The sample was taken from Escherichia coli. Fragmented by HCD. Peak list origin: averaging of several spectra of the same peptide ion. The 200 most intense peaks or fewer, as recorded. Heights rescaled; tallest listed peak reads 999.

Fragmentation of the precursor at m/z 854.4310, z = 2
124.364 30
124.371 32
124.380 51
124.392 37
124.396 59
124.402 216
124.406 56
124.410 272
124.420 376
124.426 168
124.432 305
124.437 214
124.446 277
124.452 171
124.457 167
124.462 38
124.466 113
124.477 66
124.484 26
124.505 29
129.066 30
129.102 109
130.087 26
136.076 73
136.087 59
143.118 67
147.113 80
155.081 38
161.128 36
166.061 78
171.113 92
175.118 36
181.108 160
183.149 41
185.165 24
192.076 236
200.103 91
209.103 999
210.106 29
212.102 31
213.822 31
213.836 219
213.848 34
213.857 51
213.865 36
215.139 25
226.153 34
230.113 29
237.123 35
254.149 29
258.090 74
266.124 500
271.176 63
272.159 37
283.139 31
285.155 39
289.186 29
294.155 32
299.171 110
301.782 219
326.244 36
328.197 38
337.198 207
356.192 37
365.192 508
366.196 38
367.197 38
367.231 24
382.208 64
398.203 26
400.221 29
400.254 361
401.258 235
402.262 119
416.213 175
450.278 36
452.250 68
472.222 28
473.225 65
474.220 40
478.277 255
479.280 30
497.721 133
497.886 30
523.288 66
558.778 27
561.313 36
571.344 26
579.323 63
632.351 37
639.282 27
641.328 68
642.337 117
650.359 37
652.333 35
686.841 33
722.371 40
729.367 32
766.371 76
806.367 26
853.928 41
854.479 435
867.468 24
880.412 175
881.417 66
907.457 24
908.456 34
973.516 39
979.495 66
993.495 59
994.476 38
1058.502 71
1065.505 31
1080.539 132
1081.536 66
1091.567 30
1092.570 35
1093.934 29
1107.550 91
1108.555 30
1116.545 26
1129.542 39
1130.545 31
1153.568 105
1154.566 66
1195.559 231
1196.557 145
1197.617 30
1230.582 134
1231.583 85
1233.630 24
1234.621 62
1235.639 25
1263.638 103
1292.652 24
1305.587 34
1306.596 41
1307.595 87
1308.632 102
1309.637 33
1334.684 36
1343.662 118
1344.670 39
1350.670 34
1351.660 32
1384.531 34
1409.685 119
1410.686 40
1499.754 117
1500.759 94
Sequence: VAQTLDSINGGEAYQK(me) [highly likely]
Modifications: methylation on K16
Elemental formula: C73H118N20O27
Calculated mass: 1706.8475 Da
Matched intensity: 15%
Cleavages seen: 13 of 15
Organism: Escherichia coli
Residues whose order the peaks leave open: V1-A2
Peaks accounted for:
ion	m/z
y11	1195.559
y8	880.412
y11 iso1	1196.557
y10	1080.539
y13	1409.685
b3	299.171
y12	1308.632
b2	171.113
y7	766.371
Imm-Y	136.076
y3	452.250
a2	143.118
y4	523.288
y8 iso1	881.417
y10 iso1	1081.536
b4-H2O	382.208
a3	271.176
y9	993.495
y13 iso1	1410.686
y2-NH3	272.159
y1	161.128
y5	652.333
y12 iso1	1309.637
b4	400.221
y2	289.186